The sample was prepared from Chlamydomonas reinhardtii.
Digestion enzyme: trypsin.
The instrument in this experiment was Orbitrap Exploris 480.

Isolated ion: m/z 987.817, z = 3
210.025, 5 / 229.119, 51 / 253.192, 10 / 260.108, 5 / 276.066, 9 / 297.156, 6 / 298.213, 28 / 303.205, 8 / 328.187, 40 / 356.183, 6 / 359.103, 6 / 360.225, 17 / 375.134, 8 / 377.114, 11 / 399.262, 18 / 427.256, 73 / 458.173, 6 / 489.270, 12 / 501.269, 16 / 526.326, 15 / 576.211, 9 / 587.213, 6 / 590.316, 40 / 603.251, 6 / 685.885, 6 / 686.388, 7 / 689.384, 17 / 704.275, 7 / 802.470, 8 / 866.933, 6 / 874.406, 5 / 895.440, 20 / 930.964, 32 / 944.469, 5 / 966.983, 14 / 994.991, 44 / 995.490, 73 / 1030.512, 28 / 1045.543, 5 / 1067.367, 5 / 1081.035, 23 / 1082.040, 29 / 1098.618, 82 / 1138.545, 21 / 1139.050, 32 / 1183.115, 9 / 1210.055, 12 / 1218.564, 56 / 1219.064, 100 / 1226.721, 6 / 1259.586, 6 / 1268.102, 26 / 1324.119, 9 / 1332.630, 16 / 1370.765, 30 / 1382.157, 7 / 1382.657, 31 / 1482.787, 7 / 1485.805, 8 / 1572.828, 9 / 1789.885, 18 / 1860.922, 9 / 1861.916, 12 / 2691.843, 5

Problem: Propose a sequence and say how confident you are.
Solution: VVVEVC[Carbamidomethyl]DTAGAAGC[Carbamidomethyl]SDGSKPAQLVTEGGVK
Posterior probability: 99%

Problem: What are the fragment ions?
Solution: 229.12 -> VE internal; 260.11 -> VC[Carbamidomethyl] internal; 276.07 -> C[Carbamidomethyl]D internal; 297.16 -> PAQ internal; 298.21 -> b3; 303.21 -> y3; 328.19 -> VVE internal; 359.10 -> C[Carbamidomethyl]DT-18 internal; 360.23 -> y4; 375.13 -> VC[Carbamidomethyl]D internal; 377.11 -> C[Carbamidomethyl]DT internal; 399.26 -> a4; 427.26 -> b4; 489.27 -> y5; 526.33 -> b5; 590.32 -> y6; 685.89 -> y14^2+; 686.39 -> y14^2+ isotope; 689.38 -> y7; 802.47 -> y8; 866.93 -> y17^2+; 895.44 -> y18^2+; 930.96 -> y19^2+; 994.99 -> y21^2+; 995.49 -> y21^2+ isotope; 1030.51 -> y22^2+; 1081.04 -> y23^2+; 1098.62 -> y11; 1138.55 -> y24^2+; 1139.05 -> y24^2+ isotope; 1210.06 -> y25-17^2+; 1218.56 -> y25^2+; 1219.06 -> y25^2+ isotope; 1226.72 -> y12; 1259.59 -> y26-17^2+; 1268.10 -> y26^2+; 1324.12 -> y27-17^2+; 1332.63 -> y27^2+; 1370.77 -> y14; 1382.16 -> y28^2+; 1485.81 -> y15; 1572.83 -> y16; 1789.89 -> y18; 1860.92 -> y19; 1861.92 -> y19 isotope